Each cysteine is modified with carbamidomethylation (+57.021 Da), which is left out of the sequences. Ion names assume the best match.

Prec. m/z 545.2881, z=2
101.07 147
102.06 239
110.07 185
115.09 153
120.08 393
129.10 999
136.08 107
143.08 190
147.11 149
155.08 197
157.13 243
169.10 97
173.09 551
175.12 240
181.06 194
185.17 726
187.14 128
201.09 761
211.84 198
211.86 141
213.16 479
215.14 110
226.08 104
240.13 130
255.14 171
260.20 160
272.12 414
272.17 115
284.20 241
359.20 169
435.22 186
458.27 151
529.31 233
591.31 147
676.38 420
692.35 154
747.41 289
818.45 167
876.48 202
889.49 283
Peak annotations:
102.06 immonium E
115.09 internal AA-CO
120.08 immonium F
143.08 internal AA
173.09 a2
175.12 y1
201.09 b2
255.14 y2-NH3
272.12 b3
272.17 y2
359.20 y3
458.27 y4
529.31 y5
676.38 y6
747.41 y7
818.45 y8
889.49 y9
Candidate: AEAAAFAVSPR
Match confidence: confident
Chemical formula: C48H76N14O15 | Calculated monoisotopic mass: 1088.5615 Da | Bonds covered: 9 of 10 | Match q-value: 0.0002 | Protein's organism: Cupriavidus necator | Residues the ladder does not order: A1-E2

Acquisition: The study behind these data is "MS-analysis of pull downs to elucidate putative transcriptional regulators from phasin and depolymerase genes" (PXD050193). Organism(s): Cupriavidus necator H16. Proteins were subjected to digestion with trypsin. Spectrometer: Q Exactive HF. The peak lists were processed by MaxQuant, which moves fragments of known charge to their 1+ m/z.